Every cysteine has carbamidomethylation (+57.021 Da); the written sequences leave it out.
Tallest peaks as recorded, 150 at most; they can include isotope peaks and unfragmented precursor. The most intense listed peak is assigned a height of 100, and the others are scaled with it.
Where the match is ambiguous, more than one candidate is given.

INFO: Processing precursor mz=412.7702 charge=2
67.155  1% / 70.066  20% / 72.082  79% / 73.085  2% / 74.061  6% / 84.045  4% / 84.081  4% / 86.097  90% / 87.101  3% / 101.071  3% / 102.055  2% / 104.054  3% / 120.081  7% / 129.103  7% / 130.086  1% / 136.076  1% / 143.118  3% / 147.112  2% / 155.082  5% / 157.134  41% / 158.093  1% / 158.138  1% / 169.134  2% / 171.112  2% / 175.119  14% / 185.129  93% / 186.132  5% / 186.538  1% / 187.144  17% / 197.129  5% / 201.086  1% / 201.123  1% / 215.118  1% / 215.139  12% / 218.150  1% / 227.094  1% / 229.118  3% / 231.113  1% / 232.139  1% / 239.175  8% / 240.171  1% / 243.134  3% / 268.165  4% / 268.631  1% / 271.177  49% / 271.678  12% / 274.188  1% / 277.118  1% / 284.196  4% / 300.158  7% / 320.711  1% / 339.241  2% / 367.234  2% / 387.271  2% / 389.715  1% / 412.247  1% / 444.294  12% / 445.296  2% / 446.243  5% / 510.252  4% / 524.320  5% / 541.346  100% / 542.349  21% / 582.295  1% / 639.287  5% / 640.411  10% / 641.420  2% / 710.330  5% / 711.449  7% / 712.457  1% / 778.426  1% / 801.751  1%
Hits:
  LAVPGIVR (confidence 0.99)
Mods: none; Molecular formula: C38H69N11O9; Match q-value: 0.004; Protein: Periplasmic binding protein (Pden_2567, A1B560); Position in protein: 189-196
Marked peaks:
m/z 70.066: P immonium
m/z 72.082: V immonium
m/z 73.085: V immonium M+1
m/z 86.097: L/I immonium
m/z 87.101: L/I immonium M+1
m/z 143.118: int(AV-CO)
m/z 155.082: int(PG)
m/z 157.134: a2
m/z 158.093: y1-NH3
m/z 158.138: a2 M+1
m/z 169.134: int(VP-CO)
m/z 171.112: int(AV)
m/z 175.119: y1
m/z 185.129: b2
m/z 186.132: b2 M+1
m/z 197.129: int(VP)
m/z 268.165: int(AVP)
m/z 271.177: y5(2+)
m/z 271.678: y5(2+) M+1
m/z 274.188: y2
m/z 284.196: b3
m/z 320.711: y6(2+)
m/z 367.234: int(VPGI)
m/z 387.271: y3
m/z 444.294: y4
m/z 445.296: y4 M+1
m/z 524.320: y5-NH3
m/z 541.346: y5
m/z 542.349: y5 M+1
m/z 640.411: y6
m/z 641.420: y6 M+1
m/z 711.449: y7
m/z 712.457: y7 M+1

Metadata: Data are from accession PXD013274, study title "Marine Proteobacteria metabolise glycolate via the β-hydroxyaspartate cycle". The sample was sourced from Paracoccus denitrificans PD1222. Recorded for this sample: strain: PD1222; material: cells; time: mid-exponential phase; extract: SDS lysate, tryptic peptides (SP3). The protein sample was treated with trypsin for digestion. For these measurements the instrument was Q Exactive.